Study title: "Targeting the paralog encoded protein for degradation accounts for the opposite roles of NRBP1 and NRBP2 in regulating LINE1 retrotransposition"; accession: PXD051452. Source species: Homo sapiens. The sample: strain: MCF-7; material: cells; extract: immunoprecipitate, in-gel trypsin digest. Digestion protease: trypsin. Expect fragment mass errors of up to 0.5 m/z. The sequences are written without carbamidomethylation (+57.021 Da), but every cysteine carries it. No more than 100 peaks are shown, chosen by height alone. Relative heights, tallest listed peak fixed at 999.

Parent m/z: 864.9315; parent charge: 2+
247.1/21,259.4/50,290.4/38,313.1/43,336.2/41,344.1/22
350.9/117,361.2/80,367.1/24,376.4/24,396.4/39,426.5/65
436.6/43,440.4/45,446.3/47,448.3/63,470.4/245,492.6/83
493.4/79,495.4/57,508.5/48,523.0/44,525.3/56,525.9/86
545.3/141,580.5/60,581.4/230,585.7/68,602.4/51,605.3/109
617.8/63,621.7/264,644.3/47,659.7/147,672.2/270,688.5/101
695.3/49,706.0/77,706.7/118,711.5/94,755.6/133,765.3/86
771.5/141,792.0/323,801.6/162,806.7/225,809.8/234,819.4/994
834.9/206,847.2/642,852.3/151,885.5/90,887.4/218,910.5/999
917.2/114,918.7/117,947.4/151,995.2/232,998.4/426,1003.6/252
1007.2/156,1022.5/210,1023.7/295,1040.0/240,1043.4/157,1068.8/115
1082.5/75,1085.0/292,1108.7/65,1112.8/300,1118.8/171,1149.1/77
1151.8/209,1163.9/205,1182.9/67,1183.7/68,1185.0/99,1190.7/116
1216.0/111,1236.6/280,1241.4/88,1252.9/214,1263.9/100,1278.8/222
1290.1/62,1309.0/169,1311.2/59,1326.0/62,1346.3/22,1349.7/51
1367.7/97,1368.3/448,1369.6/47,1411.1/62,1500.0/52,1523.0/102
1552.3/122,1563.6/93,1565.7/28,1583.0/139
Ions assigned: 819.4 (y7) | 918.7 (y8) | 1108.7 (y9) | 1236.6 (y10) | 910.5 (b7) | 1023.7 (b8) | 1151.8 (b9) | 1252.9 (b10) | 1367.7 (b11) | 1583.0 (b13) | 792.0 (b13^2) | 1565.7 (b13-17)
Assignment: HEILQW(+3.99)VLQTDSQQ [90%]
Chemical formula: C75H117N21O26
Monoisotopic mass: 1727.8479 Da
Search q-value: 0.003
Taxon: Homo sapiens
Observed mass: 1727.848 Da
Stretches of unproven order: H1-L4, S12-Q13